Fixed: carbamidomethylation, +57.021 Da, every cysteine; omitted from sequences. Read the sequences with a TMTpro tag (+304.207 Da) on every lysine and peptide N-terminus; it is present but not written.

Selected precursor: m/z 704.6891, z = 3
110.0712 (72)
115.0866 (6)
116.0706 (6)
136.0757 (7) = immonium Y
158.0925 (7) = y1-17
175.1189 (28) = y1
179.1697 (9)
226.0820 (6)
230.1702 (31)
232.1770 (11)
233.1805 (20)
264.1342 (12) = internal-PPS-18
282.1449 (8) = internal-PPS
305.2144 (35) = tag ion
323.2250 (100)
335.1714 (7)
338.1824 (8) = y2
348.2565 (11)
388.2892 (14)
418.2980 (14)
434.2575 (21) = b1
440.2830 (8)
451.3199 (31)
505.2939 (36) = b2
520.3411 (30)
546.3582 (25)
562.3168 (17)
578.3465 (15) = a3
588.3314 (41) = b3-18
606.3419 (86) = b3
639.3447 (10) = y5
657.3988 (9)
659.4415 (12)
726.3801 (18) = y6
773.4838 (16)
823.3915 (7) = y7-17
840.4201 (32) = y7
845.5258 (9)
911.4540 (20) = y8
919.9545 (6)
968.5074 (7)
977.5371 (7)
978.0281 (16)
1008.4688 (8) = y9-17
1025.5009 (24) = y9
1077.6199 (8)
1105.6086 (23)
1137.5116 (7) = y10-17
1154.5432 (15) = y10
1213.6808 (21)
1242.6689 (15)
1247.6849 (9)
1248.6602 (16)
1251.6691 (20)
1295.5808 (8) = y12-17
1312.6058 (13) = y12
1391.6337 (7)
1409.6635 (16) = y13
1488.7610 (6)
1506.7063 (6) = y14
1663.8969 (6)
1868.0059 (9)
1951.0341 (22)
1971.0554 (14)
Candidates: {"EATPPSAENANSSTLYR": "secure, 99%"}
Mods: only the fixed ones; Bonds covered: 13 of 16; Source protein: Serine/threonine-protein kinase PAK 3 (Pak3, Q62829); Organism: Rattus norvegicus; Order not fixed by the main ion series: S6-A7, S13-L15

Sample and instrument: Material from Rattus norvegicus was analysed. Conditions of this sample: material: hippocampus; time: aged (70 weeks old at start); tmt mix: ethanol gavage and water gavage rats; fraction: 11. The proteins had been digested by trypsin. The peptides were measured on Q Exactive HF.